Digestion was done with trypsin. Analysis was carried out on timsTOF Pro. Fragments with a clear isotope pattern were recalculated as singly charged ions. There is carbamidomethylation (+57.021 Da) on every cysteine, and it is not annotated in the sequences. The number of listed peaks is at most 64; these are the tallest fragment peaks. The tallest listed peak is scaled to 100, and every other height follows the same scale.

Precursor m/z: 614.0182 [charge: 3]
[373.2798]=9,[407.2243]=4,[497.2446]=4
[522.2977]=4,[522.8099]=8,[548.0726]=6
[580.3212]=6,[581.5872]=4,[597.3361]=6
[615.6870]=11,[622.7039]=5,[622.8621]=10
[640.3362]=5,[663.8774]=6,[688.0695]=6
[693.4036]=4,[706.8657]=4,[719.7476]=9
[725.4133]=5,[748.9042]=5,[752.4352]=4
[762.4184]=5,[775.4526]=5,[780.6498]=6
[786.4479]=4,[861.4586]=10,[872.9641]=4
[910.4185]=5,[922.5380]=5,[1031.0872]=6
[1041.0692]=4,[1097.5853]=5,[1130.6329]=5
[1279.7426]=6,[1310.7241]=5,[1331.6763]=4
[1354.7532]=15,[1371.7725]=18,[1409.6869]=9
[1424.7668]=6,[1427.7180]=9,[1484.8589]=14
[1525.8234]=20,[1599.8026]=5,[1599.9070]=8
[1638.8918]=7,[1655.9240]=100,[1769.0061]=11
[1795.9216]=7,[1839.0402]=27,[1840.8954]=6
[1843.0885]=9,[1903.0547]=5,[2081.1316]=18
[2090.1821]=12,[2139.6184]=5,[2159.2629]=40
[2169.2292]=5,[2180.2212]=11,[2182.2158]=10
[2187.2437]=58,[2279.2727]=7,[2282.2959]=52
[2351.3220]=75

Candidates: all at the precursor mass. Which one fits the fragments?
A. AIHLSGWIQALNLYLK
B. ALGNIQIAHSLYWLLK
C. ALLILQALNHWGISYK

B
Ion matches (b and y): 3 for A, 8 for B and 2 for C.

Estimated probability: 0.99
Interpreted peaks: {"373.28": "y3", "597.34": "b6", "922.54": "y7", "1130.63": "y9", "1354.75": "y11-NH3", "1371.77": "y11", "1484.86": "y12", "1638.89": "y14-NH3", "1655.92": "y14", "1769.01": "y15"}